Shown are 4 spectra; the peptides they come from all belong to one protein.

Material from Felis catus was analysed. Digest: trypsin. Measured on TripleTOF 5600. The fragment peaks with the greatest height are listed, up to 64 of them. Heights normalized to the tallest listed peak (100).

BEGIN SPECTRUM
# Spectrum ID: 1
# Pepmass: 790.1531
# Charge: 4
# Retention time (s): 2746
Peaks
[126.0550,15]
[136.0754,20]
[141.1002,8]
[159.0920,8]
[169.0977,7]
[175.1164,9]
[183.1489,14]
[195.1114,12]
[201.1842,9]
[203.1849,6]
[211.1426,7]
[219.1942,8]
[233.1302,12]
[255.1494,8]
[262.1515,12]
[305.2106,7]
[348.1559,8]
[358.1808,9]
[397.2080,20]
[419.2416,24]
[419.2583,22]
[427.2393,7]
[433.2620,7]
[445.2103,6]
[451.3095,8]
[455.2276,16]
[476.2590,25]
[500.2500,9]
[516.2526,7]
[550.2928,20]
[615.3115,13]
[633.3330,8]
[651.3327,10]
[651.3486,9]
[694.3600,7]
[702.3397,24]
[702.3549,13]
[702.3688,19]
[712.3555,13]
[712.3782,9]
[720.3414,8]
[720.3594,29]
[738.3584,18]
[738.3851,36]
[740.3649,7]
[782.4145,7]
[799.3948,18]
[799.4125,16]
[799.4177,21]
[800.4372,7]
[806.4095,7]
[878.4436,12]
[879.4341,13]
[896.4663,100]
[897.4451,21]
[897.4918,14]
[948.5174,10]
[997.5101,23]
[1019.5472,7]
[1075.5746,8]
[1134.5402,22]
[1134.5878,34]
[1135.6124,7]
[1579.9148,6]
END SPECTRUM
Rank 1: (itraq8)-NMTSPIADFPAPPPYSAVTPPPEGFPR
Estimated confidence: very high, 99%
Ions assigned:
m/z 136.0754: imm Y
m/z 169.0977: int(PA)
m/z 175.1164: y1+
m/z 183.1489: int(PI-CO)
m/z 195.1114: int(PP)
m/z 211.1426: int(PI)
m/z 255.1494: y2-NH3+
m/z 348.1559: int(PYS)
m/z 397.2080: int(PIAD)
m/z 419.2416: y3+
m/z 419.2583: b1+
m/z 445.2103: int(PPYS)
m/z 455.2276: int(PPPY)
m/z 476.2590: y4+
m/z 550.2928: b2+
m/z 615.3115: int(PPYSAV)
m/z 633.3330: b3-H2O+
m/z 651.3486: b3+
m/z 702.3549: y6+
m/z 720.3594: b4-H2O+
m/z 738.3851: b4+
m/z 799.4125: y7+
m/z 806.4095: y15++
m/z 878.4436: y8-H2O+
m/z 879.4341: y8-NH3+
m/z 896.4663: y8+
m/z 948.5174: b6+
m/z 997.5101: y9+
m/z 1019.5472: b7+
m/z 1134.5878: b8+

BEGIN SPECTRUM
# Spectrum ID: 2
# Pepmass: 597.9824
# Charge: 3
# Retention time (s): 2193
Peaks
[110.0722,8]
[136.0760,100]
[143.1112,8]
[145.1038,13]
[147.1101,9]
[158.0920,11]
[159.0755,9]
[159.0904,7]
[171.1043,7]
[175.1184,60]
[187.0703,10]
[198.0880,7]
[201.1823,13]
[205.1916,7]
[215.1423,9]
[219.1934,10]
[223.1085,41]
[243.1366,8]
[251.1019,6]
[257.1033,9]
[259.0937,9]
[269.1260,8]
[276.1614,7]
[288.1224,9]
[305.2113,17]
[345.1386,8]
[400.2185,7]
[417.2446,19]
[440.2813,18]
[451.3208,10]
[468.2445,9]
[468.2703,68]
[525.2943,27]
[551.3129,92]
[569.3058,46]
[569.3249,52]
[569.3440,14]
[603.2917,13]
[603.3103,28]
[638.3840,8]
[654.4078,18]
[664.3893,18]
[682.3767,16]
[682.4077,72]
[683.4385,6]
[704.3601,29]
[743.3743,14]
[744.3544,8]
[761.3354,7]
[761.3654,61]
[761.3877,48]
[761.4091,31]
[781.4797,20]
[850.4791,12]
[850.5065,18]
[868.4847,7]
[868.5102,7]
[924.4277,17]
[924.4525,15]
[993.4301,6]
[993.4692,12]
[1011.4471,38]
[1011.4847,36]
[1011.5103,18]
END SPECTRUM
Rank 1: (itraq8)-YTLVSYGTGELER
Estimated confidence: very high, 99%
Ions assigned:
m/z 136.0760: imm Y
m/z 158.0920: y1-NH3+
m/z 159.0755: int(GT)
m/z 175.1184: y1+
m/z 187.0703: int(GE)
m/z 223.1085: int(SY-CO)
m/z 243.1366: int(EL)
m/z 251.1019: int(SY)
m/z 305.2113: intact tag
m/z 345.1386: int(GTGE)
m/z 400.2185: y3-NH3+
m/z 417.2446: y3+
m/z 440.2813: a1+
m/z 468.2703: b1+
m/z 551.3129: b2-H2O+
m/z 569.3249: b2+
m/z 603.3103: y5+
m/z 654.4078: a3+
m/z 664.3893: b3-H2O+
m/z 682.4077: b3+
m/z 704.3601: y6+
m/z 743.3743: y7-H2O+
m/z 744.3544: y7-NH3+
m/z 761.3877: y7+
m/z 781.4797: b4+
m/z 850.5065: b5-H2O+
m/z 868.5102: b5+
m/z 924.4525: y8+
m/z 993.4692: y9-H2O+
m/z 1011.4847: y9+

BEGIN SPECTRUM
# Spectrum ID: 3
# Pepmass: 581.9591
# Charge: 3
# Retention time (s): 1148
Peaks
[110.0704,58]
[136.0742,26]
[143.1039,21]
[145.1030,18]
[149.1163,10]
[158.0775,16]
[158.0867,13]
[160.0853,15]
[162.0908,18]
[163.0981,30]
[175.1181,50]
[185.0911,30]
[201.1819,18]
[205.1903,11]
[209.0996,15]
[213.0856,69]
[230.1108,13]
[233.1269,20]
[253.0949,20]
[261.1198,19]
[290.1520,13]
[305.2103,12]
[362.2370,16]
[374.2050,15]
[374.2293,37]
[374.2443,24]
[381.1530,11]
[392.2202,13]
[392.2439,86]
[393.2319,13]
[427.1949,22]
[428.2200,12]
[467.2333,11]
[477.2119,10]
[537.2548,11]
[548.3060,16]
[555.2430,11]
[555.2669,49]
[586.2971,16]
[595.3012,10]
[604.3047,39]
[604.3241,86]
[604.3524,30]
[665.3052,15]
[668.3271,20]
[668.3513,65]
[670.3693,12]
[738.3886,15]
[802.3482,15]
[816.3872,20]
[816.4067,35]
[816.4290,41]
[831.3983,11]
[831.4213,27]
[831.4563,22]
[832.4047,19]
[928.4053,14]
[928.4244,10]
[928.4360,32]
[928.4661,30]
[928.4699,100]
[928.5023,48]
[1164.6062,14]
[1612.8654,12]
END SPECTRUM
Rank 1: (itraq8)-SPDPDPYLQHDR
Estimated confidence: very high, 99%
Ions assigned:
m/z 110.0704: imm H
m/z 136.0742: imm Y
m/z 175.1181: y1+
m/z 381.1530: int(QHD)
m/z 392.2439: b1+
m/z 537.2548: y4-H2O+
m/z 555.2669: y4+
m/z 604.3241: b3+
m/z 668.3513: y5+
m/z 816.4067: b5+
m/z 831.4213: y6+
m/z 928.4661: y7+

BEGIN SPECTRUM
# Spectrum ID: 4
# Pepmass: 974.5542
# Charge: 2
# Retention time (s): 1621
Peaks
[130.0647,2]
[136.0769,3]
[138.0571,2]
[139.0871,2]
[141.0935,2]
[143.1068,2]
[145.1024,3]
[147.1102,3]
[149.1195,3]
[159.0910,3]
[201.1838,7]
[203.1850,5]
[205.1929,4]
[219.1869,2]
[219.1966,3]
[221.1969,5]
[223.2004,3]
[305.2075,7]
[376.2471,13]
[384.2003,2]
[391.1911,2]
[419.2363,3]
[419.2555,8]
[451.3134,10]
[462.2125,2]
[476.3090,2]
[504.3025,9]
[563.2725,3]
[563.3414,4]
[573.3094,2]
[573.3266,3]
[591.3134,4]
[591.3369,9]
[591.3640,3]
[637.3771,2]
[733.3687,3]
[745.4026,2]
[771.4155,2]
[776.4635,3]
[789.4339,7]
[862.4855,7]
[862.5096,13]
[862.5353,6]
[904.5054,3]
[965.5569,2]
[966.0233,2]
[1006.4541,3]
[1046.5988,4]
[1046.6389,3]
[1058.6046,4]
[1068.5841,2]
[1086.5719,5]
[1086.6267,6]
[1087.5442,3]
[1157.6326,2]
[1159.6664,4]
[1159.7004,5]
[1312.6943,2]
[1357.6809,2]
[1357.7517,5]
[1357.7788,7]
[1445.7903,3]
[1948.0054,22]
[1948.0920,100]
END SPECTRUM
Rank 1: (itraq8)-AQSPTPSLPAGWK(itraq8)
Estimated confidence: very high, 99%
Ions assigned:
m/z 159.0910: imm W
m/z 376.2471: b1+
m/z 451.3134: y1+
m/z 476.3090: a2+
m/z 504.3025: b2+
m/z 563.3414: a3+
m/z 573.3266: b3-H2O+
m/z 591.3369: b3+
m/z 771.4155: b5-H2O+
m/z 789.4339: b5+
m/z 862.5096: y5+
m/z 965.5569: prec-H2O++
m/z 966.0233: prec-NH3++
m/z 1068.5841: b8-H2O+
m/z 1159.6664: y8+
m/z 1357.7788: y10+
m/z 1948.0920: prec+

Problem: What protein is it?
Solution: PDZ domain-containing protein (SYNPO2, A0ABI7XM53).

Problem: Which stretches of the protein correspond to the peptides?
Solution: SPDPDPYLQHDR (226-237), YTLVSYGTGELER (407-419), NMTSPIADFPAPPPYSAVTPPPEGFPR (608-634), AQSPTPSLPAGWK (900-912).

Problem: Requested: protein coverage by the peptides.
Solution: Sequence coverage: 65/1210 residues, 5%.